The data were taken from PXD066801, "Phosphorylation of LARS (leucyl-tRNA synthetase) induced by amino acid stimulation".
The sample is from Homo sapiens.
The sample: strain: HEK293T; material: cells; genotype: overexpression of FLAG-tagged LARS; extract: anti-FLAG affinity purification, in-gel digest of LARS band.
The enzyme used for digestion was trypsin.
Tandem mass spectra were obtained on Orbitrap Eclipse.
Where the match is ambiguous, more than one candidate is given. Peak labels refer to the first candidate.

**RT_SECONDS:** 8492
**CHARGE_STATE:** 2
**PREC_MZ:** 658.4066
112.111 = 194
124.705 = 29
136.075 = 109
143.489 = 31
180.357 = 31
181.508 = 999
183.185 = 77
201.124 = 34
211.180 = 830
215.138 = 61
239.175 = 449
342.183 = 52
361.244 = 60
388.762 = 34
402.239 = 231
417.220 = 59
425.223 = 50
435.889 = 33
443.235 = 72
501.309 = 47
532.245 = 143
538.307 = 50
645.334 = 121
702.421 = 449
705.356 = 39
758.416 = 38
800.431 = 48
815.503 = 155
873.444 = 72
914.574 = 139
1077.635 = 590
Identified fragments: {"y3+": 361.244, "y6+": 702.421, "y7+": 815.503, "y8+": 914.574, "y9+": 1077.635, "b2+": 239.175, "b3+": 402.239, "b4+": 501.309, "a2+": 211.180, "internal-LT": 215.138, "internal-LPM": 342.183, "internal-PMLT": 443.235, "imm Y": 136.075}
Interpretation: (+26.02)-VIYVLPMLTIK, 75%